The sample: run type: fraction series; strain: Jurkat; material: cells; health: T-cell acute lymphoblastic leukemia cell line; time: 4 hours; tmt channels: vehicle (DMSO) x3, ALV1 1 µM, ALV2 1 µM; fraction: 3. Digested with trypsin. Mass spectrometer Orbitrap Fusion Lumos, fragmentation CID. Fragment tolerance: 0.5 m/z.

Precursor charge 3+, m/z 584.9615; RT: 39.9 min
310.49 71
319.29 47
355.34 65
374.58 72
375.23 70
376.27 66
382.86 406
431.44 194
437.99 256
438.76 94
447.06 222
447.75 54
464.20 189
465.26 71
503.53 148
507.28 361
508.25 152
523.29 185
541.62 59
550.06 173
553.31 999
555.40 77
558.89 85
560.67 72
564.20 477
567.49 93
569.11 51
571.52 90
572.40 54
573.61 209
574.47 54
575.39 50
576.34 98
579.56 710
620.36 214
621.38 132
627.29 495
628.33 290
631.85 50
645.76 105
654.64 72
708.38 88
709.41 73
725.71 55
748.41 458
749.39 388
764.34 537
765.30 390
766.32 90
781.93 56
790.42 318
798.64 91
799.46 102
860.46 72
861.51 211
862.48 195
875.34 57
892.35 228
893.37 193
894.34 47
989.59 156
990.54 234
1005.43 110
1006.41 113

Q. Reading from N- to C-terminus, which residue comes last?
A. R = arginine.

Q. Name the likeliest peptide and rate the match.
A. [+229.1629]-YNLQLQHYC[+57.0215]ER
Probability: 99%
Next best: none

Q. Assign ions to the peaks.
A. {"382.86": "y5^2+", "431.44": "b5^2+", "464.20": "y3", "465.26": "y3 isotope", "503.53": "y7^2+", "507.28": "b2", "508.25": "b2 isotope", "564.20": "b7^2+", "567.49": "y8^2+", "620.36": "b3", "627.29": "y4", "748.41": "b4", "764.34": "y5", "861.51": "b5", "875.34": "y6-17", "892.35": "y6", "989.59": "b6", "1005.43": "y7"}

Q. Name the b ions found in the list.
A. b2, b3, b4, b5, b6 and b7.